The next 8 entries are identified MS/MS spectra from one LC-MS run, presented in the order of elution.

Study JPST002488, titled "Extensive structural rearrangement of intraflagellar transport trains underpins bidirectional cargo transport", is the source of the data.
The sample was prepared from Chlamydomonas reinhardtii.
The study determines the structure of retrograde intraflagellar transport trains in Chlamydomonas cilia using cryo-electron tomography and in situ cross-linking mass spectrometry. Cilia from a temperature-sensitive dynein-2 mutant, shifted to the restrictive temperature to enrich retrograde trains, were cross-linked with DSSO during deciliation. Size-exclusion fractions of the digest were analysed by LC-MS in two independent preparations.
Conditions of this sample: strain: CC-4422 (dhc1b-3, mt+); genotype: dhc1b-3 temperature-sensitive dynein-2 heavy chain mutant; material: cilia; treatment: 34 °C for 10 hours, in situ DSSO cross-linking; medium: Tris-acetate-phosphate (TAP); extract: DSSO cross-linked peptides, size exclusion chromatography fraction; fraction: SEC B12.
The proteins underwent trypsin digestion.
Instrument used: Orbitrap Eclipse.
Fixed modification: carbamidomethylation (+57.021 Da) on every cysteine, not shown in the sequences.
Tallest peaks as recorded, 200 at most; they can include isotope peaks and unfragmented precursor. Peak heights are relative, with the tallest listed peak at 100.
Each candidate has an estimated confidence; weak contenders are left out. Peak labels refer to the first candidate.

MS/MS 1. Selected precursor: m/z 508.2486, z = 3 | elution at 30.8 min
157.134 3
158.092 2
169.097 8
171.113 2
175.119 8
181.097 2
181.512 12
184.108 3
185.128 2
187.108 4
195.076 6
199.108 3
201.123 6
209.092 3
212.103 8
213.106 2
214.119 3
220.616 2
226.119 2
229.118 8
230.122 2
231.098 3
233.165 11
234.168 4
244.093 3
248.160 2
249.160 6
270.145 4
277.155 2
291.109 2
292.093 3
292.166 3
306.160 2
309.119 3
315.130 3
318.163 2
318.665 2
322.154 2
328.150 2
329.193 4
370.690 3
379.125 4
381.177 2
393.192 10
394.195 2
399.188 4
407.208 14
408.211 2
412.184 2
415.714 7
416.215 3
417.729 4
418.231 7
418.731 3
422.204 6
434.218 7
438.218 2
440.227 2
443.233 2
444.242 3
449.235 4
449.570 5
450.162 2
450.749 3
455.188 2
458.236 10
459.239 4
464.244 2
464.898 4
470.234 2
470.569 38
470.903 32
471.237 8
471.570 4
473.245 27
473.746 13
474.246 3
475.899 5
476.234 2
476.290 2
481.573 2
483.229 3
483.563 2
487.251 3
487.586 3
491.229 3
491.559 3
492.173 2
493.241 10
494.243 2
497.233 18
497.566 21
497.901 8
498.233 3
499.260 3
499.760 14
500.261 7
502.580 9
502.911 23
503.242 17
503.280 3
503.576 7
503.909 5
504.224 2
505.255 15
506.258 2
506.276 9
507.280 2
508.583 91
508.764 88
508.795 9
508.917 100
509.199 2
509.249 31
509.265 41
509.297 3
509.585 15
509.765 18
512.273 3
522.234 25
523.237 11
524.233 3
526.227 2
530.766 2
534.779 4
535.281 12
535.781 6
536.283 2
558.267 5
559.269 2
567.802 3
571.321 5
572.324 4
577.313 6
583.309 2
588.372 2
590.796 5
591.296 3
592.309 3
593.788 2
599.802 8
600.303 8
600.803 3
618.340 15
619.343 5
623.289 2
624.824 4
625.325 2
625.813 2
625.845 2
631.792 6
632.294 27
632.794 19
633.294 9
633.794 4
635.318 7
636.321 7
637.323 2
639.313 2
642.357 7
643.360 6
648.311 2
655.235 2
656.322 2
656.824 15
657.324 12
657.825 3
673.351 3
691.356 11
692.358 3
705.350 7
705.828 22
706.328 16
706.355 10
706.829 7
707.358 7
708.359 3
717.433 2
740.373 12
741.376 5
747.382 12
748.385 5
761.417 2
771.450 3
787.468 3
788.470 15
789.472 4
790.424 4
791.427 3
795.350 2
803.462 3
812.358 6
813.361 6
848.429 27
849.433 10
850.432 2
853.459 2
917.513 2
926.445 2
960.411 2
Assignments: 522.234 = y4, 523.237 = y4 13C, 393.192 = y3, 458.236 = y4-CH4SO, 706.355 = y6, 212.103 = b2, 175.119 = y1, 642.357 = y6-CH4SO, 635.318 = y5, 707.358 = y6 13C, 195.076 = b2-NH3, 571.321 = y5-CH4SO, 534.779 = y9²⁺, 459.239 = y4-CH4SO 13C, 417.729 = y7²⁺, 329.193 = y3-CH4SO, 708.359 = y6 13C2, 499.260 = y8²⁺, 498.233 = a5, 184.108 = a2, 309.119 = b3-NH3, 455.188 = b4, 504.224 = y4-H2O, 158.092 = y1-NH3, 394.195 = y3 13C, 656.322 = y11²⁺, 318.163 = y5²⁺, 526.227 = b5, 470.234 = y12³⁺, 318.665 = y5²⁺ 13C, 213.106 = b2 13C, 322.154 = y2
Candidate peptides: {"NPNEAYKAIEAM(+15.99)R": "99%"}
Precursor mass error: -0.4 ppm
Intensity explained: 11%

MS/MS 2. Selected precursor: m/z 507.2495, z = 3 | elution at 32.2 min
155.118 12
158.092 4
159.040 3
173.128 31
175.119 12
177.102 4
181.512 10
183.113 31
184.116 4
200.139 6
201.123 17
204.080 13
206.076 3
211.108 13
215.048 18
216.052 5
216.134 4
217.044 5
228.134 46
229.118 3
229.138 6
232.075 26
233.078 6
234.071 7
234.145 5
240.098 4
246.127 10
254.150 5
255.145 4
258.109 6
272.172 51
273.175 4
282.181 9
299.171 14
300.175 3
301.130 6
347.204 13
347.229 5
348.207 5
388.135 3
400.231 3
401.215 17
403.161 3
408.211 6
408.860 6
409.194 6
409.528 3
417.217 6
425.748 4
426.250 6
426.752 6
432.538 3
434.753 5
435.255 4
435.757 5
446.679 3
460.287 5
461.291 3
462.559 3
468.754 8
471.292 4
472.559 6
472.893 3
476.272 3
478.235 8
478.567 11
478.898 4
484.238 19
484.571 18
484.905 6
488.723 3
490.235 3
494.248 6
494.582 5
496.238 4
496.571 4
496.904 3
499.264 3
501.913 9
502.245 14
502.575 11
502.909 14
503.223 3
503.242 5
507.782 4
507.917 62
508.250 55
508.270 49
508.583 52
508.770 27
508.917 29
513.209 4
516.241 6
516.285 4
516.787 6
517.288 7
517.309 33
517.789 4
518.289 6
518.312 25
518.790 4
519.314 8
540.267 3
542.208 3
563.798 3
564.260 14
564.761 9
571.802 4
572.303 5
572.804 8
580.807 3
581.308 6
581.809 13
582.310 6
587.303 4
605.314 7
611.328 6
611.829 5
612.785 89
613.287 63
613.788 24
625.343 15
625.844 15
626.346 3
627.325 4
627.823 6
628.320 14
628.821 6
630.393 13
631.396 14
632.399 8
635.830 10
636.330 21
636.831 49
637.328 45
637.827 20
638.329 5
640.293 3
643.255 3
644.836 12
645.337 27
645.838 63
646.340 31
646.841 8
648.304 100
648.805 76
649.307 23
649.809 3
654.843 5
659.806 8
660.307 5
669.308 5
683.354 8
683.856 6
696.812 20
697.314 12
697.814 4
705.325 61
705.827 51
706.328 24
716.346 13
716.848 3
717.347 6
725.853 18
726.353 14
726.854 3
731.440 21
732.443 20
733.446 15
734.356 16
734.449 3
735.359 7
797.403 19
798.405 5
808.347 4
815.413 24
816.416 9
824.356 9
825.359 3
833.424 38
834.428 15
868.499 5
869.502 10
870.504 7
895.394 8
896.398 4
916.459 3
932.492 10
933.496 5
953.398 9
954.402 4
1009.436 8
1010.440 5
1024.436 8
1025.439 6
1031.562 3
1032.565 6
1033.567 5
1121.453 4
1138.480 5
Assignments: 517.309 = y5, 232.075 = b2, 731.440 = y7, 630.393 = y6, 204.080 = a2, 347.204 = y3, 644.836 = y11²⁺, 175.119 = y1, 635.830 = y11-H2O²⁺, 233.078 = b2 13C, 572.303 = y10-H2O²⁺ 13C, 460.287 = y4, 434.753 = y8²⁺, 868.499 = y8, 348.207 = y3 13C, 571.802 = y10-H2O²⁺, 425.748 = y8-H2O²⁺, 158.092 = y1-NH3, 435.255 = y8²⁺ 13C, 516.285 = y9²⁺, 461.291 = y4 13C, 580.807 = y10²⁺, 1031.562 = y9
Candidate peptides: {"ACQEYHTLGIATR": "99%"}
Precursor mass error: +1.2 ppm
Intensity explained: 8%
Apparently also in the isolation window: LNAPYRYEDEPR, 3+, precursor 508.25. Ions: 228.134 = b2, 272.172 = y2, 299.171 = b3, 401.215 = y3, 516.241 = y4, 808.347 = y6

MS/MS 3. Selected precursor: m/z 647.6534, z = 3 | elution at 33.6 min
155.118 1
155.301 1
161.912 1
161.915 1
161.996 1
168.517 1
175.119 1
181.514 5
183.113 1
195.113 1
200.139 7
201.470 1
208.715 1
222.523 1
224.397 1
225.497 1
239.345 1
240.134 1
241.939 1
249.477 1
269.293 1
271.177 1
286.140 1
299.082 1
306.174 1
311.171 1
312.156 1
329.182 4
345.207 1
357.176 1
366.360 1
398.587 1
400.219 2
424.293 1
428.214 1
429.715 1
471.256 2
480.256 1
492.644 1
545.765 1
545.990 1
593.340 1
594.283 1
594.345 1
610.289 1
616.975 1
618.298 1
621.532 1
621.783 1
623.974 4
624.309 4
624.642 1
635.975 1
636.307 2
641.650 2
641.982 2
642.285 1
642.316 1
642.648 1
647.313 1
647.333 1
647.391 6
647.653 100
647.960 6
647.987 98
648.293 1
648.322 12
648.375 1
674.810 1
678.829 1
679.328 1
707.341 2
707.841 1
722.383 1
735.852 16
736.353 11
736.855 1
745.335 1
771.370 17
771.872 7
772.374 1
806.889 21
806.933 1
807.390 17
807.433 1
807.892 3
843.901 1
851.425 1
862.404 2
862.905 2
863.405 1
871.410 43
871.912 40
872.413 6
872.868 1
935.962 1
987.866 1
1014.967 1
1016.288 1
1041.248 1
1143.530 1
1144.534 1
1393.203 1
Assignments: 647.653 = precursor³⁺, 647.987 = precursor³⁺ 13C, 871.410 = y16²⁺, 871.912 = y16²⁺ 13C, 806.889 = y15²⁺, 807.390 = y15²⁺ 13C, 771.370 = y14²⁺, 735.852 = y13²⁺, 648.322 = precursor³⁺ 13C2, 736.353 = y13²⁺ 13C, 771.872 = y14²⁺ 13C, 200.139 = b2, 872.413 = y16²⁺ 13C2, 624.309 = y17³⁺ 13C, 623.974 = y17³⁺, 329.182 = b3, 807.892 = y15²⁺ 13C2, 400.219 = b4, 641.982 = precursor-NH3³⁺, 707.341 = y12²⁺, 862.905 = y16-H2O²⁺ 13C, 862.404 = y16-H2O²⁺, 471.256 = b5, 641.650 = precursor-H2O³⁺, 311.171 = b3-H2O, 480.256 = y4, 722.383 = y6, 772.374 = y14²⁺ 13C2, 175.119 = y1, 736.855 = y13²⁺ 13C2, 707.841 = y12²⁺ 13C, 593.340 = y5, 863.405 = y16-H2O²⁺ 13C2, 1143.530 = y9, 674.810 = b13²⁺, 183.113 = b2-NH3, 642.316 = precursor-NH3³⁺ 13C, 851.425 = y7, 624.642 = y17³⁺ 13C2, 610.289 = b12²⁺, 545.765 = b11²⁺, 1144.534 = y9 13C, 594.345 = y5 13C, 642.648 = precursor-NH3³⁺ 13C2, 679.328 = y11²⁺ 13C, 678.829 = y11²⁺, 312.156 = b3-NH3
Candidate peptides: {"AKEAAGGGRYEEELAAYR": "99%"}
Precursor mass error: -0.2 ppm
Intensity explained: 90%

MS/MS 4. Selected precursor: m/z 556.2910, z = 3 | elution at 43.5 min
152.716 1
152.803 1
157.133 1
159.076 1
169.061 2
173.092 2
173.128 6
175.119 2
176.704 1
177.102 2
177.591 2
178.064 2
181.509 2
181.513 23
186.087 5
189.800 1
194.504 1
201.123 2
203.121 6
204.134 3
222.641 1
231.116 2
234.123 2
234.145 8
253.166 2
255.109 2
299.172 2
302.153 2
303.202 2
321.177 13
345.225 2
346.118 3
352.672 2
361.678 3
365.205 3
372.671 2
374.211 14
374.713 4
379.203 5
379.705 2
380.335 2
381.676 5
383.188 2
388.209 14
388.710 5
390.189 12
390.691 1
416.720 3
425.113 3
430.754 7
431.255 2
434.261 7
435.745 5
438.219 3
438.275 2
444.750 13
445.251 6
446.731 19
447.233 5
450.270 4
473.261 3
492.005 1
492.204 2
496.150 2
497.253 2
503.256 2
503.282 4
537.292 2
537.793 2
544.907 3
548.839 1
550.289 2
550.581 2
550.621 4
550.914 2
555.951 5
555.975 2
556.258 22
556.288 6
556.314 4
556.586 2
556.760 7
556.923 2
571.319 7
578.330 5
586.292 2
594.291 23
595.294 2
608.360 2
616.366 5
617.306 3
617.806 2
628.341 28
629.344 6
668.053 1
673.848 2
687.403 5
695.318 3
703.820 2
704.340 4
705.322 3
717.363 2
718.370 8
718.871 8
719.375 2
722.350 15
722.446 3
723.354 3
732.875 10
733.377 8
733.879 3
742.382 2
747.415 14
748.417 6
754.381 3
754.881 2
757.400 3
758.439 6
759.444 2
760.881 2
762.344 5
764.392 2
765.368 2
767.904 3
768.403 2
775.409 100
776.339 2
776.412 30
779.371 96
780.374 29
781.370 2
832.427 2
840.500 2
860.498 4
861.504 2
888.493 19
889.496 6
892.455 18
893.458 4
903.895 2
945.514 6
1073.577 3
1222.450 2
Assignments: 775.409 = b7, 779.371 = y7, 776.412 = b7 13C, 780.374 = y7 13C, 628.341 = b6, 594.291 = y5, 446.731 = y8²⁺, 888.493 = b8, 892.455 = y8, 722.350 = y6, 747.415 = a7, 388.209 = b7²⁺, 321.177 = y3, 444.750 = b8²⁺, 390.189 = y7²⁺, 234.145 = y2, 434.261 = y4, 571.319 = b5, 629.344 = b6 13C, 945.514 = b9, 748.417 = a7 13C, 173.128 = int(LS-CO), 445.251 = b8²⁺ 13C, 889.496 = b8 13C, 556.288 = precursor³⁺, 435.745 = b8-H2O²⁺, 762.344 = y7-NH3, 379.203 = b7-H2O²⁺, 381.676 = y7-NH3²⁺, 447.233 = y8²⁺ 13C, 186.087 = int(GQ), 388.710 = b7²⁺ 13C, 893.458 = y8 13C, 704.340 = y6-H2O, 860.498 = a8, 346.118 = int(GQC), 757.400 = b7-H2O, 705.322 = y6-NH3, 723.354 = y6 13C, 473.261 = b9²⁺, 1073.577 = b10, 617.306 = b11²⁺, 361.678 = y6²⁺, 438.219 = y8-NH3²⁺, 595.294 = y5 13C, 617.806 = b11²⁺ 13C, 717.363 = b13²⁺, 352.672 = y6-H2O²⁺, 299.172 = int(LGQ), 201.123 = int(LS), 379.705 = b7-H2O²⁺ 13C, 537.292 = b10²⁺, 173.092 = int(AT), 550.289 = precursor-H2O³⁺, 760.881 = b14²⁺, 781.370 = y7 13C2, 537.793 = b10²⁺ 13C, 861.504 = a8 13C, 253.166 = b2-NH3, 673.848 = b12²⁺, 390.691 = y7²⁺ 13C
Candidate peptides: {"LRATEGFLGQCLSSK": "99%"}
Precursor mass error: +0.2 ppm
Intensity explained: 69%
Apparently also in the isolation window: NFEHFNDGEQFVGK, 3+, precursor 556.59. Ions: 204.134 = y2, 303.202 = y3, 450.270 = y4, 578.330 = y5, 764.392 = y7

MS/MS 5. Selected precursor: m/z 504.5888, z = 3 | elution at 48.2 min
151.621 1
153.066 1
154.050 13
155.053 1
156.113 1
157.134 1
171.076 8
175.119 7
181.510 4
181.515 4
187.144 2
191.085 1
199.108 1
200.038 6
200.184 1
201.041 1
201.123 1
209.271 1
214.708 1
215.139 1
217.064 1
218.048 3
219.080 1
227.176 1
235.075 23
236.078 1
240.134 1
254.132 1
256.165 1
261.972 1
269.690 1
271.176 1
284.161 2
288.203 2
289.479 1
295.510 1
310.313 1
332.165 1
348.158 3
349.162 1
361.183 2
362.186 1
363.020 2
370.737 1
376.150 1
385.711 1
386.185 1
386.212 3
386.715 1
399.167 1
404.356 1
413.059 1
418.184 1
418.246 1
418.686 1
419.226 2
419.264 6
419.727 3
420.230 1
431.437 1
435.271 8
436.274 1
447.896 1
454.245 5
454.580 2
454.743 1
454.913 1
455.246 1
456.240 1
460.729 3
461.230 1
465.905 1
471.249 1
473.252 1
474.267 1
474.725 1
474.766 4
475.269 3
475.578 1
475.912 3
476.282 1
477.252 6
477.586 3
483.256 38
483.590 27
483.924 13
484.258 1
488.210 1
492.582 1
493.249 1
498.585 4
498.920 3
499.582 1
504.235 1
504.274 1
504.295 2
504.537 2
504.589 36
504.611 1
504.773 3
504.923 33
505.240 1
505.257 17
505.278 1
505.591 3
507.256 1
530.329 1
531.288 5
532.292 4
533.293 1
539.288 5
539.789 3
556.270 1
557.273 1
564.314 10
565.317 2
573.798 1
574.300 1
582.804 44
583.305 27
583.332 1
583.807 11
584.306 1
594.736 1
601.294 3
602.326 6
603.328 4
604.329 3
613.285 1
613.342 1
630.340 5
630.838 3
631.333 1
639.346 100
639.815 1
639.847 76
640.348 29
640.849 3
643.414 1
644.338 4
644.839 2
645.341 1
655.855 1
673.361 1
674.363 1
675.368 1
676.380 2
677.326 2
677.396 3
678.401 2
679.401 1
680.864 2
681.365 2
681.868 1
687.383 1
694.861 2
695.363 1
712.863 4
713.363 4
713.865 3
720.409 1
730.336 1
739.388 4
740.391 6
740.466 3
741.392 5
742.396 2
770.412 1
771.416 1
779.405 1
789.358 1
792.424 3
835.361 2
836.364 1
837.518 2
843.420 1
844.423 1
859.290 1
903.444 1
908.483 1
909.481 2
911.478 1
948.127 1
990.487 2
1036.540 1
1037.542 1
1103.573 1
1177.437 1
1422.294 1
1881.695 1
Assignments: 639.346 = y10²⁺, 639.847 = y10²⁺ 13C, 582.804 = y9²⁺, 483.256 = precursor-CH4SO³⁺, 504.589 = precursor³⁺, 504.923 = precursor³⁺ 13C, 640.348 = y10²⁺ 13C2, 583.305 = y9²⁺ 13C, 483.590 = precursor-CH4SO³⁺ 13C, 235.075 = b2, 505.257 = precursor³⁺ 13C2, 483.924 = precursor-CH4SO³⁺ 13C2, 583.807 = y9²⁺ 13C2, 564.314 = y4, 171.076 = b2-CH4SO, 435.271 = y3, 175.119 = y1, 539.288 = y8²⁺, 630.340 = y10-H2O²⁺, 712.863 = y11²⁺, 498.585 = precursor-H2O³⁺, 713.363 = y11²⁺ 13C, 474.766 = y7²⁺, 677.396 = y5, 498.920 = precursor-H2O³⁺ 13C, 505.591 = precursor³⁺ 13C3, 348.158 = b3, 713.865 = y11²⁺ 13C2, 539.789 = y8²⁺ 13C, 792.424 = y6, 630.838 = y10-H2O²⁺ 13C, 640.849 = y10²⁺ 13C3, 475.269 = y7²⁺ 13C, 565.317 = y4 13C, 681.365 = y11-CH4SO²⁺ 13C, 288.203 = y2, 678.401 = y5 13C, 284.161 = b3-CH4SO, 835.361 = b7, 680.864 = y11-CH4SO²⁺, 236.078 = b2 13C, 418.184 = b7²⁺, 475.578 = y11³⁺, 436.274 = y3 13C, 574.300 = y9-H2O²⁺ 13C, 836.364 = b7 13C, 349.162 = b3 13C, 484.258 = precursor-CH4SO³⁺ 13C3, 681.868 = y11-CH4SO²⁺ 13C2, 573.798 = y9-H2O²⁺, 474.725 = b8²⁺, 217.064 = b2-H2O, 418.686 = b7²⁺ 13C, 201.123 = int(LS), 271.176 = y2-NH3, 488.210 = int(SERD), 679.401 = y5 13C2, 418.246 = y3-NH3, 584.306 = y9²⁺ 13C3
Candidate peptides: {"SM(+15.99)LSERDIEFLR": "99%"}
Precursor mass error: -0.3 ppm
Intensity explained: 73%
Apparently also in the isolation window: AIRPWDPAAGLGER, 3+, precursor 503.60. Ions: 361.183 = y3, 474.267 = y4, 531.288 = y5, 602.326 = y6, 673.361 = y7, 739.388 = b6, 770.412 = y8

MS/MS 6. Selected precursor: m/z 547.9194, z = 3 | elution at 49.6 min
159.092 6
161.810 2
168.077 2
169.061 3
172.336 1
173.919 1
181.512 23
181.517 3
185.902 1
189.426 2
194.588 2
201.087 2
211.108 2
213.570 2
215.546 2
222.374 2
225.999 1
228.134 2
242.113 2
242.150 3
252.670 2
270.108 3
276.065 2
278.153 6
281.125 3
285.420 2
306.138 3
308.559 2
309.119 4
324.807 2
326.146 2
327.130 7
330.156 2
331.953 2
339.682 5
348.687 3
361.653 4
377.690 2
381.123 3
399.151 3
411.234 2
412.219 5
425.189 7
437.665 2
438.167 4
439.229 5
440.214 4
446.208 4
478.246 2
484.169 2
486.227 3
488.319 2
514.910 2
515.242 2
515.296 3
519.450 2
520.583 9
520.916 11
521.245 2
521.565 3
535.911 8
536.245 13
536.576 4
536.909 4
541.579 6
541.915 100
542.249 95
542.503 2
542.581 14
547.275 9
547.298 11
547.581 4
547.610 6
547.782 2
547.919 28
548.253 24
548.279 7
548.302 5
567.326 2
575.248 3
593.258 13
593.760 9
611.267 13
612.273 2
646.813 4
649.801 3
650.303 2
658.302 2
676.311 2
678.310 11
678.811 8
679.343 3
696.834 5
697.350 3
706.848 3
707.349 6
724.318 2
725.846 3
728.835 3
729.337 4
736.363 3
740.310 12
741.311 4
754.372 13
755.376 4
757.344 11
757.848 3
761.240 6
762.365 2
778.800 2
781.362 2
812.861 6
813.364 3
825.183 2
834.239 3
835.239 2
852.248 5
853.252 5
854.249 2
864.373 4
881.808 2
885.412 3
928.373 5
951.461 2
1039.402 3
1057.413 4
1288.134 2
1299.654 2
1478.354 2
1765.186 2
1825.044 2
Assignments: 541.915 = precursor-H2O³⁺, 542.249 = precursor-H2O³⁺ 13C, 547.919 = precursor³⁺, 548.253 = precursor³⁺ 13C, 542.581 = precursor-H2O³⁺ 13C2, 593.258 = y9²⁺, 611.267 = y4, 754.372 = b8-NH3, 740.310 = y5, 757.344 = y13²⁺, 678.310 = y11²⁺, 593.760 = y9²⁺ 13C, 678.811 = y11²⁺ 13C, 327.130 = b4-NH3, 425.189 = y3, 278.153 = y2, 159.092 = immonium W, 696.834 = y12-CH4SO²⁺, 439.229 = b5-H2O, 928.373 = y7, 361.653 = y5-H2O²⁺, 755.376 = b8-NH3 13C, 440.214 = b5-NH3, 864.373 = y7-CH4SO, 741.311 = y5 13C, 446.208 = int(KEGM), 1057.413 = y8, 729.337 = y12²⁺ 13C, 649.801 = y10²⁺, 728.835 = y12²⁺, 486.227 = y12³⁺, 270.108 = b3-NH3, 885.412 = b9-NH3, 306.138 = y4²⁺, 169.061 = b2-NH3, 1039.402 = y8-H2O, 348.687 = b7-H2O²⁺, 757.848 = y13²⁺ 13C, 697.350 = b7-NH3, 326.146 = b4-H2O, 168.077 = b2-H2O, 676.311 = y5-CH4SO, 650.303 = y10²⁺ 13C, 567.326 = b6-H2O, 612.273 = y4 13C, 377.690 = b8-NH3²⁺
Candidate peptides: {"QGTGLKEGMEWM(+15.99)MK": "95%"}
Precursor mass error: +0.2 ppm
Intensity explained: 61%

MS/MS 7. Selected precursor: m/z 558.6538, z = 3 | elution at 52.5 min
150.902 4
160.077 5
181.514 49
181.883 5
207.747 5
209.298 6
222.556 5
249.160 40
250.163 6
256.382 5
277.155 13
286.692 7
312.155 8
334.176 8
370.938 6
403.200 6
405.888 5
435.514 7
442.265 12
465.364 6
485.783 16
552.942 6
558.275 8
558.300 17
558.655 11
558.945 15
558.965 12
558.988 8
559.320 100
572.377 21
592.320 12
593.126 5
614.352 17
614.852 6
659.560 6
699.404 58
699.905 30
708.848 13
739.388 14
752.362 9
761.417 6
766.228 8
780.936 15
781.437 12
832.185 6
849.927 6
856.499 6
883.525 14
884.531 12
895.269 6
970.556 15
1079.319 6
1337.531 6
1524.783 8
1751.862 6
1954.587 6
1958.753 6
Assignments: 699.404 = y14²⁺, 249.160 = a2, 699.905 = y14²⁺ 13C, 572.377 = y5, 614.352 = y12²⁺, 485.783 = y9²⁺, 780.936 = y15²⁺, 970.556 = y9, 883.525 = y8, 277.155 = b2, 781.437 = y15²⁺ 13C, 442.265 = y8²⁺, 884.531 = y8 13C, 558.655 = precursor³⁺, 334.176 = b3, 558.988 = precursor³⁺ 13C, 312.155 = int(PVD), 286.692 = y5²⁺, 614.852 = y12²⁺ 13C, 250.163 = a2 13C
Candidate peptides: {"LYGISGISPVDPSIKK": "90%"}
Precursor mass error: -0.2 ppm
Intensity explained: 45%

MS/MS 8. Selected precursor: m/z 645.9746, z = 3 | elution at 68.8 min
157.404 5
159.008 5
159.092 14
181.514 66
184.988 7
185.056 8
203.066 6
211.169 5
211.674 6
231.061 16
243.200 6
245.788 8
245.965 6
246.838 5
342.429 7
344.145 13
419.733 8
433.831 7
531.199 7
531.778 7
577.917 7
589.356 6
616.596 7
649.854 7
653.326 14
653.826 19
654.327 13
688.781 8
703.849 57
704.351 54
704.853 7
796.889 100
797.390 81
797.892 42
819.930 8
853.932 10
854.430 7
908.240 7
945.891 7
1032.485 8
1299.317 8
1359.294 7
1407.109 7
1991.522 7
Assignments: 796.889 = y13²⁺, 797.390 = y13²⁺ 13C, 703.849 = y12²⁺, 704.351 = y12²⁺ 13C, 797.892 = y13²⁺ 13C2, 653.826 = y11²⁺ 13C, 231.061 = b2, 159.092 = immonium W, 653.326 = y11²⁺, 344.145 = b3, 654.327 = y11²⁺ 13C2, 704.853 = y12²⁺ 13C2, 531.778 = y9²⁺, 203.066 = a2, 589.356 = y5
Candidate peptides: {"DDIWTGWSRDDIESLK": "90%"}
Precursor mass error: +0.5 ppm
Intensity explained: 63%